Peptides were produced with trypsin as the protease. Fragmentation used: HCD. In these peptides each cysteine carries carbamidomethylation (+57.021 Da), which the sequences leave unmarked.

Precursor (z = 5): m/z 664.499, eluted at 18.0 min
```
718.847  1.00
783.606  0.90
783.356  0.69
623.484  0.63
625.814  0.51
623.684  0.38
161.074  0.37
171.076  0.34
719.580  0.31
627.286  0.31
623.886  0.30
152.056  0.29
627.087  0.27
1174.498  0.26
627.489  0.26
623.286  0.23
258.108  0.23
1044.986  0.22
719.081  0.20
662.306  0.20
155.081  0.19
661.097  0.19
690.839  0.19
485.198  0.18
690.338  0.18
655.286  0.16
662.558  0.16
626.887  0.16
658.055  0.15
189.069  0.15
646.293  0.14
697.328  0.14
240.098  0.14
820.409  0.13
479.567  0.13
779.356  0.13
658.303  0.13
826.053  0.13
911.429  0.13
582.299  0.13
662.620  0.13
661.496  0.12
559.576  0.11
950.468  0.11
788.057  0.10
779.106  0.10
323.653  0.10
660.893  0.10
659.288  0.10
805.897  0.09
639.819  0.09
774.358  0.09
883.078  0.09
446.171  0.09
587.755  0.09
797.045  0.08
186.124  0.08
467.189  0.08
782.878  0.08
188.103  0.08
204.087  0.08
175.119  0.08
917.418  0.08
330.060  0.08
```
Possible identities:
1. GMP[+15.9949]GSP[+15.9949]GGP[+15.9949]GSDGKP[+15.9949]GPP[+15.9949]GSQGESGRP[+15.9949]GPP[+15.9949]GPSGPR | 0.40
Observed mass: 3317.459 Da
Annotation: y1 (175.12), y10 (950.47), y12(2+) (582.30), y13(2+) (625.81), y14(2+) (690.34), y15(2+) (718.85), y15(3+) (479.57), y16(2+) (782.88), y19(2+) (911.43), y22(2+) (1044.99), y25(3+) (797.05), y26(3+) (826.05), y34(5+) (626.89), b2 (189.07), b5 (446.17), y16-17(2+) (774.36), a2 (161.07), precursor-18(5+) (660.89), precursor-17(5+) (661.10), int. P[+15.9949]GS-18 (240.10), int. P[+15.9949]GS (258.11), int. P[+15.9949]GSP[+15.9949]GG (485.20), y34(5+) 13C (627.09), y34(5+) 13C2 (627.29), y34(5+) 13C3 (627.49), y14(2+) 13C (690.84)